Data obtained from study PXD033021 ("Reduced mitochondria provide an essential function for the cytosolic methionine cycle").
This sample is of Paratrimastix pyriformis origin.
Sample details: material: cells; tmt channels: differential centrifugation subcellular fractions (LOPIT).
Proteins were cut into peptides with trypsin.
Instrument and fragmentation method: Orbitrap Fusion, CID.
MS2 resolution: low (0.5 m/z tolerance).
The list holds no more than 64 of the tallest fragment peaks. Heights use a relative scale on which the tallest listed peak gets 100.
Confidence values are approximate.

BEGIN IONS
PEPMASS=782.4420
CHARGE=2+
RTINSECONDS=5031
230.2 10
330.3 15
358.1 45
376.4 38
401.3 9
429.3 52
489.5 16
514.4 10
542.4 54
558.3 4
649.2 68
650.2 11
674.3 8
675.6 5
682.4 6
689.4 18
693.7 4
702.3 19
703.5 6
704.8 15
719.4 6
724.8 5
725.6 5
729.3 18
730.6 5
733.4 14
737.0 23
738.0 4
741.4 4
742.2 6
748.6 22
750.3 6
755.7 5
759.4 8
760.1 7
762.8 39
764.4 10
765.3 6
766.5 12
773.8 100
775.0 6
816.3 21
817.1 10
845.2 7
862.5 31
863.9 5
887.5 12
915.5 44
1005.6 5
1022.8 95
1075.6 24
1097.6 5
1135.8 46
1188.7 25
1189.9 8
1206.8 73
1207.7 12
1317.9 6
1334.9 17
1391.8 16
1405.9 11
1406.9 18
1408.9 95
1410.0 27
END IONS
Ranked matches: {"[TMT6plex]-QAIC[Carbamidomethyl]NVC[Carbamidomethyl]LK[TMT6plex]": "secure, 99%"}
Modifications: a TMT 6/10/11-plex tag on the N-terminus, carbamidomethylation on C4, carbamidomethylation on C7 and a TMT 6/10/11-plex tag on K9 | Error: +1.0 ppm | Share of listed intensity explained: 65% | Backbone bonds with an ion: 8 of 8 | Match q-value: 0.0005 | Source protein: Proteasome subunit alpha type (PAPYR_3593, A0ABQ8US79) | Species: Paratrimastix pyriformis | Stretches of unproven order: none
Identified fragments:
* 330.3 = a1
* 358.1 = b1
* 376.4 = y1
* 401.3 = a2
* 429.3 = b2
* 489.5 = y2
* 514.4 = a3
* 542.4 = b3
* 649.2 = y3
* 650.2 = y3 iso1
* 702.3 = b4
* 703.5 = b4 iso1
* 730.6 = y4-18
* 748.6 = y4
* 773.8 = precursor-18^2
* 816.3 = b5
* 862.5 = y5
* 887.5 = a6
* 915.5 = b6
* 1005.6 = y6-17
* 1022.8 = y6
* 1075.6 = b7
* 1135.8 = y7
* 1188.7 = b8
* 1189.9 = b8 iso1
* 1206.8 = y8
* 1207.7 = y8 iso1